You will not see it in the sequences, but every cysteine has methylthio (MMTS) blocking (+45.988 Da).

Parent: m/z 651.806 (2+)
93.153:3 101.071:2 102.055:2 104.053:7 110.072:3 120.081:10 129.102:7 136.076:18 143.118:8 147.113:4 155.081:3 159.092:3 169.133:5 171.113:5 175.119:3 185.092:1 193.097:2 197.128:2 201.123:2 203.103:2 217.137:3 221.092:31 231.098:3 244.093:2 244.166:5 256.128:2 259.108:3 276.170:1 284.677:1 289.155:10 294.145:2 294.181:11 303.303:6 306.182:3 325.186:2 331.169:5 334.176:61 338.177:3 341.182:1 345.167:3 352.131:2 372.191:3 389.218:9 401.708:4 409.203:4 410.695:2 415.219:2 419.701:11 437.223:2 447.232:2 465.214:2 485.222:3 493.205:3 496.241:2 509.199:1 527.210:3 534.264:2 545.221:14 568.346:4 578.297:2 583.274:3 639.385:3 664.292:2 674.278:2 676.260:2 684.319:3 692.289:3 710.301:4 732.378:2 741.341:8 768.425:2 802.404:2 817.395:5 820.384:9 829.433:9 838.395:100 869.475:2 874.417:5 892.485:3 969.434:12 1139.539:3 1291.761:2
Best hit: YGLMPGTSSDFK (confidence 0.99)
PTMs: none; Monoisotopic mass: 1301.5962 Da; Matched intensity: 69%; Protein: Zinc finger and BTB domain containing 10 (Zbtb10, E9Q8X5); Organism: Mus musculus; Observed mass: 1301.597 Da; Order taken from the database: none
Fragment annotation:
- y1, 147.113
- y2, 294.181
- y3, 409.203
- y4, 496.241
- y5, 583.274
- y6, 684.319
- y7, 741.341
- y8, 838.395
- y8++, 419.701
- y9, 969.434
- y9++, 485.222
- y11, 1139.539
- b2, 221.092
- b3, 334.176
- b4, 465.214
- y1-H2O, 129.102
- y2-H2O, 276.170
- y8-H2O, 820.384
- y8-H2O++, 410.695
- a2, 193.097
- a3, 306.182
- a4, 437.223
- int. GL-CO, 143.118
- int. PG, 155.081
- int. GL, 171.113
- int. PGT, 256.128
- int. PGTSSD, 545.221
- imm(M), 104.053
- imm(F), 120.081
- imm(Y), 136.076

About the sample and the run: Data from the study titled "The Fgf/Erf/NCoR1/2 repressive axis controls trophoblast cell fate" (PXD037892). Organism of origin: Mus musculus. Sample conditions: strain: TSGFP trophoblast stem cell line; material: trophoblast stem cells; genotype: Tbl1x-3xFlag overexpression; treatment: PD0325901; dose: 3 µM; extract: anti-FLAG co-immunoprecipitation of nuclear extract, on-bead digest; method: Q Exactive HF. The protease used was trypsin. Ions fragmented via HCD.